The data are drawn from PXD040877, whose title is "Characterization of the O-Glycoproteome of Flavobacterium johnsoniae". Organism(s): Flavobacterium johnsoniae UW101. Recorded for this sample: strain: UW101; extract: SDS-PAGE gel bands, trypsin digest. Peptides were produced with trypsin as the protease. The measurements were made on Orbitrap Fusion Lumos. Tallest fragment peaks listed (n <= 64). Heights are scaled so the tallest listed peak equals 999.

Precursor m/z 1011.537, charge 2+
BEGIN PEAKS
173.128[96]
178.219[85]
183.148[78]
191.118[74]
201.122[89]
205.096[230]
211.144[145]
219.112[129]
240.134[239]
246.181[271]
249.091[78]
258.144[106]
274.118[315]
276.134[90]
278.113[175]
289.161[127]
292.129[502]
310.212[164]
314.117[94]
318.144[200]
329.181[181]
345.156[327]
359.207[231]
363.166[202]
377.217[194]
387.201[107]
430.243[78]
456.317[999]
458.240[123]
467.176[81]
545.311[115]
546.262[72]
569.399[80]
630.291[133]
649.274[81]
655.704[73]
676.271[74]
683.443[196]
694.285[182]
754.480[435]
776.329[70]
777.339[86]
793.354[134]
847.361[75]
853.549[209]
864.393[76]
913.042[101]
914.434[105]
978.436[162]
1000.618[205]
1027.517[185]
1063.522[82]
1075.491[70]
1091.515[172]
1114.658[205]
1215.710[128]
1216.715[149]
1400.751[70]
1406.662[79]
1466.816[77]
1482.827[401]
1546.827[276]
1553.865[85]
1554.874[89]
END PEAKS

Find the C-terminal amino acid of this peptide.
K, lysine.

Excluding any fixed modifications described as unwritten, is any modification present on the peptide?
Yes. Modification list: oxidation on M8.

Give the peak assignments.
m/z 246.18: y2
m/z 456.32: y4
m/z 569.40: y5
m/z 683.44: y6
m/z 754.48: y7
m/z 853.55: y8
m/z 1000.62: y9
m/z 1114.66: y10
m/z 1215.71: y11
m/z 1546.83: y14
m/z 205.10: b2
m/z 292.13: b3
m/z 1482.83: y14-64
m/z 1553.87: y15-64
m/z 274.12: b3-18
m/z 387.20: b4-18
m/z 458.24: b5-18
m/z 173.13: int(SI-28)
m/z 183.15: int(LP-28)
m/z 201.12: int(SI)
m/z 211.14: int(LP)
m/z 240.13: int(GSI-18)
m/z 249.09: int(M[Oxidation]T)
m/z 258.14: int(GSI)
m/z 310.21: int(PLV)
m/z 329.18: int(GSIA)
m/z 345.16: int(TNF-18)
m/z 363.17: int(TNF)
m/z 694.29: int(PSM[Oxidation]TNF)
m/z 1216.72: y11 M+1
m/z 1554.87: y15-64 M+1

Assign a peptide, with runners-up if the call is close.
FGSIAPSM[Oxidation]TNFVANLPLVK
Chance of being right: 99%

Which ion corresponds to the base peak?
That's y4 at m/z 456.317, in other words the last 4 residues (PLVK), charge 1+.

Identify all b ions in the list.
b2 and b3.

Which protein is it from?
D-lactate dehydrogenase (Cytochrome) (Fjoh_4811, A5FAF2), residues 676 to 694.

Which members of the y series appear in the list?
y2, y4, y5, y6, y7, y8, y9, y10, y11 and y14.